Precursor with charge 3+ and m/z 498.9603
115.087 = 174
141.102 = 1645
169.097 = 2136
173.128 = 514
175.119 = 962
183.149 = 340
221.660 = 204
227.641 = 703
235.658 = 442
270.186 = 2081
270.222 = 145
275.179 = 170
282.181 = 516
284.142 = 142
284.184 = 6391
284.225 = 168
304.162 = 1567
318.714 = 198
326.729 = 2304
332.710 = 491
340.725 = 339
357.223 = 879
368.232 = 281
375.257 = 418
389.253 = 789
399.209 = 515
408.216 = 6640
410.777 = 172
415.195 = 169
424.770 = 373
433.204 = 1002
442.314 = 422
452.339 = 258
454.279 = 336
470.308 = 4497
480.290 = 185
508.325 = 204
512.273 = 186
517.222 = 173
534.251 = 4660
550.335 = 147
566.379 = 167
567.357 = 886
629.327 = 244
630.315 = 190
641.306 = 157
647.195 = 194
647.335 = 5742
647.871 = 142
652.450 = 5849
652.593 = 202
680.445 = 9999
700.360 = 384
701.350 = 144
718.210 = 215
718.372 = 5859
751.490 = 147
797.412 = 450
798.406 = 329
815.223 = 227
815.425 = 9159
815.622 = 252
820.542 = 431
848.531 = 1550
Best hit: SIRLPIPALTEER 99%
Modified residues: none | Mass error: +1.7 ppm | Share of listed intensity explained: 88% | Bonds covered: 11 of 12 | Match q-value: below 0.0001 | Taxon: Akkermansia muciniphila | Neutral mass: 1493.859 Da
Fragment assignments: {"int(PA-CO)": 141.102, "int(PA)": 169.097, "a2+": 173.128, "y1+": 175.119, "b4++": 235.658, "b5-H2O++": 275.179, "int(IPA)": 282.181, "b5++": 284.184, "y2+": 304.162, "b6++": 340.725, "b3+": 357.223, "b7++": 389.253, "y7-H2O++": 399.209, "y7++": 408.216, "y3-H2O+": 415.195, "b8++": 424.770, "y3+": 433.204, "a4+": 442.314, "b4+": 470.308, "int(PALTE)": 512.273, "y4-NH3+": 517.222, "y4+": 534.251, "b5-NH3+": 550.335, "b5+": 567.357, "y5-H2O+": 629.327, "y5-NH3+": 630.315, "y5+": 647.335, "y11++": 647.871, "a6+": 652.450, "b6+": 680.445, "y6-H2O+": 700.360, "y6-NH3+": 701.350, "y6+": 718.372, "y7-H2O+": 797.412, "y7-NH3+": 798.406, "y7+": 815.425, "a8+": 820.542, "b8+": 848.531}

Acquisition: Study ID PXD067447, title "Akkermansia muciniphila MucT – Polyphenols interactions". This one is from Akkermansia muciniphila ATCC BAA-835. Conditions of this sample: strain: MucT (ATCC BAA-835); material: cells; medium: basal medium; treatment: vehicle control; time: 21 h. Enzymatic digestion was performed using trypsin. Acquired on Orbitrap Exploris 480 with HCD.